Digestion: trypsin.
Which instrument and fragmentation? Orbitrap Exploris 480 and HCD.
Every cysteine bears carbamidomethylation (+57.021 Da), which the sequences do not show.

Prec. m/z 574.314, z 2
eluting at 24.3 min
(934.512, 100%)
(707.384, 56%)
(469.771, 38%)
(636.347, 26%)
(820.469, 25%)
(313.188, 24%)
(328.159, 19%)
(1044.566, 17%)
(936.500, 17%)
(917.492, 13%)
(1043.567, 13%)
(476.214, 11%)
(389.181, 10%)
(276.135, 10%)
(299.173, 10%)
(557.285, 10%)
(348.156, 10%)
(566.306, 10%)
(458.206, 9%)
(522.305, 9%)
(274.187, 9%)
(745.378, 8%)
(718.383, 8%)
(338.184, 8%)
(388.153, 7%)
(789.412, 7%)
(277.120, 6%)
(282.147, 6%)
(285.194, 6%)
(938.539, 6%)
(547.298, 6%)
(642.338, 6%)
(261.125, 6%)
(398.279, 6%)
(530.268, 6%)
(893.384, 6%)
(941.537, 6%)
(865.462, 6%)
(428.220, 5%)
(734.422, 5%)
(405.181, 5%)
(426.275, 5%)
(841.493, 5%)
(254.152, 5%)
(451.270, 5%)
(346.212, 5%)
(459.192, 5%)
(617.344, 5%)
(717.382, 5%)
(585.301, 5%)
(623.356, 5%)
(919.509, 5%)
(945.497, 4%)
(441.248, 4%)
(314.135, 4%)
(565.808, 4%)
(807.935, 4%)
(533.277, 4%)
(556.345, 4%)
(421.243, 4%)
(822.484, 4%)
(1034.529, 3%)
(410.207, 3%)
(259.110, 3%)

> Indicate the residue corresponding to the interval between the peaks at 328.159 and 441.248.
The gap equals 113.089 and corresponds to leucine or isoleucine (L/I), which has a residue mass of 113.084.

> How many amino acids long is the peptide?
Number of residues: 10.

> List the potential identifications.
1. NVNLANALYR | firm, 99%

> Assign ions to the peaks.
y(2) = 338.18 | y(3) = 451.27 | y(4) = 522.31 | y(5) = 636.35 | y(6) = 707.38 | y(7) = 820.47 | y(8) = 934.51 | b(3) = 328.16 | b(4) = 441.25 | y(8)-NH3 = 917.49 | precursor-NH3^2 = 565.81 | int NLA = 299.17